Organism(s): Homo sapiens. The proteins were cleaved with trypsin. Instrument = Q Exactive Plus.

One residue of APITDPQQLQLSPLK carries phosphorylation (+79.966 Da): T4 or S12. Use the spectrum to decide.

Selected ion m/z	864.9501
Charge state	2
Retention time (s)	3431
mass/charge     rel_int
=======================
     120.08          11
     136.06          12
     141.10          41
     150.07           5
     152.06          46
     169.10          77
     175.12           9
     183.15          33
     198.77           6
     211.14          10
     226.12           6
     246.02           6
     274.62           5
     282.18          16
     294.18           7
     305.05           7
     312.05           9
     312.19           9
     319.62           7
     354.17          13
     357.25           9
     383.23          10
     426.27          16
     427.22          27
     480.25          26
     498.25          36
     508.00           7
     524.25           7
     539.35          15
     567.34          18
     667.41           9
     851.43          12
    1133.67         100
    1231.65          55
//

Modified at S12: APITDPQQLQLS(ph)PLK. With the modification on S12 there is a fit to b(5) at 498.25, b(8) at 851.43 and y(10) at 1231.65; with it on T4 there is not.

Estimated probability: 99%
Annotation: {"y(3)": 357.25, "y(4)": 524.25, "y(10)": 1231.65, "b(2)": 169.10, "b(3)": 282.18, "b(4)": 383.23, "b(5)": 498.25, "b(8)": 851.43, "y(4)-H3PO4": 426.27, "y(5)-H3PO4": 539.35, "y(6)-H3PO4": 667.41, "y(10)-H3PO4": 1133.67, "y(10)-H3PO4(2+)": 567.34, "b(5)-H2O": 480.25, "a(2)": 141.10, "int(PI-CO)": 183.15, "int(PI)": 211.14, "int(PQ)": 226.12, "int(PIT-H2O)": 294.18, "int(PIT)": 312.19, "int(PQQ)": 354.17, "int(PITD)": 427.22}